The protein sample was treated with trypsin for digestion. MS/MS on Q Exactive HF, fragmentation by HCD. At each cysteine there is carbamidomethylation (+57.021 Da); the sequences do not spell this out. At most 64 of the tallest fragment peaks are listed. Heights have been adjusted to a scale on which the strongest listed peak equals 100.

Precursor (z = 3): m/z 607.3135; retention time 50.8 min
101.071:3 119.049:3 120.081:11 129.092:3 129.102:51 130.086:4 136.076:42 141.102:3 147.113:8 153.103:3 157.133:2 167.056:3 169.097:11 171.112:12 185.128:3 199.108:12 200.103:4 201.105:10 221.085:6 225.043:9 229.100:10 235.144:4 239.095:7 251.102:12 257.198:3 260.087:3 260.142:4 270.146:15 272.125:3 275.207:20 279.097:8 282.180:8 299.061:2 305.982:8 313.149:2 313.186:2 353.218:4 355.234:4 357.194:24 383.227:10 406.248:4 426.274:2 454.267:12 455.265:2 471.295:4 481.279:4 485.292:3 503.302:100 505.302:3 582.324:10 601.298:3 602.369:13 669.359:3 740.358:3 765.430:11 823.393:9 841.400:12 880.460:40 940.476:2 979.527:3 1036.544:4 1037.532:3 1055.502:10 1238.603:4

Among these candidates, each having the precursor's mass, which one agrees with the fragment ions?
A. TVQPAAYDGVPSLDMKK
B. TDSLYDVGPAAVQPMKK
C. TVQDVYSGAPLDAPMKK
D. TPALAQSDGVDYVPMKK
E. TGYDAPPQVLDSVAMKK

Choice D, TPALAQSDGVDYVPMKK.

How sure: high, 99%
Matched peaks:
- 503.302: y4
- 129.102: y1-H2O
- 136.076: imm. Y
- 880.460: y7
- 357.194: PMK internal
- 275.207: y2
- 270.146: b3
- 602.369: y5
- 454.267: b5
- 251.102: DY-CO internal
- 171.112: a2
- 199.108: b2
- 841.400: b9
- 169.097: PA internal
- 765.430: y6
- 582.324: b6
- 229.100: PM internal
- 383.227: b4
- 201.105: PM-CO internal
- 1055.502: b11
- 823.393: b9-H2O
- 147.113: y1
- 279.097: DY internal
- 282.180: PAL internal
- 130.086: y1-NH3
- 260.142: MK internal
- 200.103: AQ internal
- 406.248: y3
- 1238.603: y11
- 353.218: PALA internal
- 1036.544: y9
- 355.234: a4
- 481.279: PALAQ internal
- 185.128: AL internal
- 257.198: y2-H2O
- 141.102: PA-CO internal
- 485.292: y4-H2O
- 979.527: y8
- 101.071: imm. Q
- 669.359: b7
- 260.087: SDG internal
- 272.125: DGV internal
- 426.274: a5
- 157.133: AL-CO internal
- 940.476: b10
- 313.186: LAQ internal